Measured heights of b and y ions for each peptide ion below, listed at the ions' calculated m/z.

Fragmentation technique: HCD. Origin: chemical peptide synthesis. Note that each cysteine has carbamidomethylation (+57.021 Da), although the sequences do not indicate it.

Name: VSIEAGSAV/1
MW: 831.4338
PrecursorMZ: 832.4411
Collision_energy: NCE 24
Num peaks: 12
276.16 1 y3
300.19 3 b3
333.18 3 y4
404.21 53 y5
429.23 23 b4
500.27 42 b5
533.26 33 y6
557.29 26 b6
644.33 47 b7
646.34 17 y7
715.36 100 b8
733.37 4 y8

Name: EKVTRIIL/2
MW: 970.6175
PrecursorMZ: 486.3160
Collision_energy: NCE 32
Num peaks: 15
132.10 9 y1
245.19 6 y2
258.14 4 b2
307.68 2 b5++
357.21 11 b3
364.23 3 b6++
420.77 4 b7++
421.79 11 y7++
514.37 9 y4
614.36 5 b5
615.42 52 y5
714.49 100 y6
727.45 5 b6
840.53 3 b7
842.58 2 y7

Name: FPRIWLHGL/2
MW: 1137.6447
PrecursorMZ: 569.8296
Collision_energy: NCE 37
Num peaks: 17
132.10 13 y1
189.12 4 y2
245.13 2 b2
326.18 33 y3
350.70 4 b5++
401.23 15 b3
439.27 5 y4
475.77 9 b7++
496.30 4 y8++
504.28 6 b8++
514.31 8 b4
700.39 50 b5
813.48 100 b6
894.53 2 y7
950.54 3 b7
991.58 5 y8
1007.56 4 b8

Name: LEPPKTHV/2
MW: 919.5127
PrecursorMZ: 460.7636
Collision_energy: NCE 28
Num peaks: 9
118.09 2 y1
243.13 19 b2
255.15 2 y2
291.17 2 y5++
339.70 100 y6++
356.19 2 y3
484.29 2 y4
581.34 14 y5
678.39 63 y6

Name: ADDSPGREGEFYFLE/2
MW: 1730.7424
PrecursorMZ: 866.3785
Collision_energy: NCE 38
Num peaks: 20
148.06 63 y1
187.07 31 b2
261.14 72 y2
302.10 20 b3
389.13 14 b4
408.21 4 y3
486.18 2 b5
507.71 6 b10++
581.24 9 b11++
662.78 2 b12++
699.31 16 b7
773.35 23 y13++
828.35 21 b8
885.37 9 b9
1014.41 100 b10
1161.48 87 b11
1246.57 4 y10
1324.54 51 b12
1343.63 15 y11
1471.61 13 b13